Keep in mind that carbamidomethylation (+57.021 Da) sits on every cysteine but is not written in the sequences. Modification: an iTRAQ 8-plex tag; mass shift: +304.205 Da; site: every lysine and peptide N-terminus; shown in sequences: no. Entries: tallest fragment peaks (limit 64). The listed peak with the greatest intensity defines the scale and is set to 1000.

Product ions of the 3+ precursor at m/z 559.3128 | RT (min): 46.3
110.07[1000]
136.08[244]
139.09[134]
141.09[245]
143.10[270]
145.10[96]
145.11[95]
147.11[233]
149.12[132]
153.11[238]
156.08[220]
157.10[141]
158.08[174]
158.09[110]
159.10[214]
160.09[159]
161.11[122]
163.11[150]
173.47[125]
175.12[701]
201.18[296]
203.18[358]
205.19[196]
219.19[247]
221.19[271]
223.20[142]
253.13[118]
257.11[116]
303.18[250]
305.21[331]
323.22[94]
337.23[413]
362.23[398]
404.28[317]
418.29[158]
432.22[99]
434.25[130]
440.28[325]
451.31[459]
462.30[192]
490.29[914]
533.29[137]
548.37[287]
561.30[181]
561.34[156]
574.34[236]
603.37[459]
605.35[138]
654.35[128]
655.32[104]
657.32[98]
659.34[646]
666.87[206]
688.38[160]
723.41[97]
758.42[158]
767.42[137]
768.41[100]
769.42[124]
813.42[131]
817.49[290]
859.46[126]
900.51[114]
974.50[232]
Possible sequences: {"GQIVDTVVQEQR": "99%"}
PTMs: only the fixed ones
Elemental formula: C64[13C]7H122N21[15N]O24
Monoisotopic mass: 1674.9208 Da
Explained intensity: 31%
Cleavages seen: 10 of 11
Protein match: Catechol O-methyltransferase (COMT, Q99028)
Measured neutral mass: 1674.917 Da
What each peak is:
- y1-NH3, 158.09
- y1, 175.12
- y2, 303.18
- b1, 362.23
- y3, 432.22
- a2, 462.30
- b2, 490.29
- b3, 603.37
- y5, 659.34
- y6, 758.42
- b5, 817.49
- y7, 859.46
- b6-H2O, 900.51
- y8, 974.50

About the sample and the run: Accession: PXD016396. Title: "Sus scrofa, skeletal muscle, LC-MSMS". The sample is from Sus scrofa domesticus. The sample was digested using trypsin. Spectra were acquired by HCD fragmentation; the instrument was Orbitrap Fusion.